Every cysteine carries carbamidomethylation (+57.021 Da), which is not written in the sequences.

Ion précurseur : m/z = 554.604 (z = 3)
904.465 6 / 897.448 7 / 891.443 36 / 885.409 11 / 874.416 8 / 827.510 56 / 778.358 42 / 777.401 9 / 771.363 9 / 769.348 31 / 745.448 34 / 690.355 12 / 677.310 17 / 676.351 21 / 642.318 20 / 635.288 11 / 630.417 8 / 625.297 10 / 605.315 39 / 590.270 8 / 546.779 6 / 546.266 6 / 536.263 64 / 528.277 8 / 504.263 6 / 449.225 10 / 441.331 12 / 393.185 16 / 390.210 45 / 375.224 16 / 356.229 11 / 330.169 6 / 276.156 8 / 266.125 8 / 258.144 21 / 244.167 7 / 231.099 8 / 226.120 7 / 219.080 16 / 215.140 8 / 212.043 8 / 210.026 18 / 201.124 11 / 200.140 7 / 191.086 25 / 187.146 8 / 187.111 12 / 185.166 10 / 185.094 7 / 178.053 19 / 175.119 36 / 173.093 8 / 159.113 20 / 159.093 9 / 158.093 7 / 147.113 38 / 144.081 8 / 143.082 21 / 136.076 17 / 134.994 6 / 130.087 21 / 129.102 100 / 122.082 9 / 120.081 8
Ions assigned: 147.113 -> y1 +K, 276.156 -> y2 +E, 375.224 -> y3 +V, 504.263 -> y4 +E, 605.315 -> y5 +T, 676.351 -> y6 +A, 777.401 -> y7 +T, 891.443 -> y8 +N, 356.229 -> b3 +KNI, 528.277 -> b5 +GD, 642.318 -> b6 +N, 771.363 -> b7 +E, 885.409 -> b8 +N, 129.102 -> y1-H2O, 130.087 -> y1-NH3, 258.144 -> y2-H2O, 330.169 -> y6-NH3(2+), 874.416 -> y8-NH3, 226.120 -> b2-NH3, 625.297 -> b6-NH3, 635.288 -> b12-H2O(2+)
First choice: KNIGDNENTATEVEK
Confidence in the match: 99%
Bond coverage: 11 of 14
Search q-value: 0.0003
Residues the ladder does not order: K1-I3, G4-D5

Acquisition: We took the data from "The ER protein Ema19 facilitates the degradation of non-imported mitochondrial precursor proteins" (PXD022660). The study's record names Chlamydomonas reinhardtii and Saccharomyces cerevisiae. Recorded for this sample: material: cell lysate; medium: full medium with 2% glucose; extract: GFP-Trap co-immunoprecipitation, on-bead tryptic digest. The digest was prepared with trypsin. Spectra were acquired on Q Exactive HF. The peak lists were processed by MaxQuant, which moves fragments of known charge to their 1+ m/z.